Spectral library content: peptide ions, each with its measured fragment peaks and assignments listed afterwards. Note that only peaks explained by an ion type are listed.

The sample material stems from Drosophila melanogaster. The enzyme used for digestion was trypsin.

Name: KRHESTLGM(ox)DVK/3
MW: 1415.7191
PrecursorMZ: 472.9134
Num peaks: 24
110.072 115 H immonium
129.103 455 y1-18
130.087 187 y1-17
147.113 463 y1
228.172 106 y2-18
246.182 999 y2
276.158 67 b4^2
310.668 53 b5-18^2
311.163 46 b5-17^2
319.672 68 b5^2
320.094 47 internal-GM(ox)D
343.200 204 y3-18
361.197 69 b6-18^2
370.197 70 b6^2
405.236 47 b3-17
422.261 57 b3
455.250 84 b8^2
501.271 147 y5-64
551.309 52 b4
565.270 178 y5
586.285 76 b10^2
614.356 67 y6-64
678.355 81 y6
721.380 47 b6-18
Probability: 99%